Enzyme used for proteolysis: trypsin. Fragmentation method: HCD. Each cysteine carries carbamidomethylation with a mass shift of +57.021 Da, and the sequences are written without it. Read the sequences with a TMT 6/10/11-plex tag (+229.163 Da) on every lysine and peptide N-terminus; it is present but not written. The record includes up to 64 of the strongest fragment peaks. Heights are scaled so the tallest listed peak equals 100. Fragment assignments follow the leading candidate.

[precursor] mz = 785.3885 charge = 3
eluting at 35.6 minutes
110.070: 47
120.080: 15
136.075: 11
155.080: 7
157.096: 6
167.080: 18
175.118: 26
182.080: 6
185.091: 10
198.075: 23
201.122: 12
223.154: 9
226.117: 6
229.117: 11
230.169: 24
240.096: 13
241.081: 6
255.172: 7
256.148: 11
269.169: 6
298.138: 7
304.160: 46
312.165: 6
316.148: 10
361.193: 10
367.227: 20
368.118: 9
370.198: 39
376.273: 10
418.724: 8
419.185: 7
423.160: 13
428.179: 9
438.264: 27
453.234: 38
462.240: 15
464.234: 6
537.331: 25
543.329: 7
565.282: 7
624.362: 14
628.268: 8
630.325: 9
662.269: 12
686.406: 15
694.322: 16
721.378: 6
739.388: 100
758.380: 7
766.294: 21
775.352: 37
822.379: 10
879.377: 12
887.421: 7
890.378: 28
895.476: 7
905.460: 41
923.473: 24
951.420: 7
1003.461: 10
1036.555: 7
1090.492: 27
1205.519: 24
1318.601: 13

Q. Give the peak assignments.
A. 175.12 (y1); 304.16 (y2); 419.19 (y3); 662.27 (y5); 775.35 (y6); 890.38 (y7); 1003.46 (y8); 1090.49 (y9); 1205.52 (y10); 1318.60 (y11); 367.23 (b1); 438.26 (b2); 537.33 (b3); 269.17 (b3(2+)); 624.36 (b4); 739.39 (b5); 370.20 (b5(2+)); 418.72 (b6(2+)); 923.47 (b7); 462.24 (b7(2+)); 1036.56 (b8); 721.38 (b5-H2O); 361.19 (b5-H2O(2+)); 905.46 (b7-H2O); 453.23 (b7-H2O(2+)); 895.48 (a7); 157.10 (int. PS-CO); 167.08 (int. PS-H2O); 185.09 (int. PS); 201.12 (int. SI); 229.12 (int. LD); 298.14 (int. LDS-H2O); 316.15 (int. LDS); 110.07 (Imm-H); 230.17 (cleaved tag)

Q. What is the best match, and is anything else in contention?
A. HAVSDPSILDSLDLNEDER
Reliability: 0.99

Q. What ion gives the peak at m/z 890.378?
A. For m/z 890.378, the assignment is y7: the last 7 residues (DLNEDER), charge 1+.

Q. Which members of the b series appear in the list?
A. b1, b2, b3, b4, b5, b6, b7 and b8.

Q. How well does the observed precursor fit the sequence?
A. From the calculated m/z, 785.3940, an error of -6.9 ppm follows.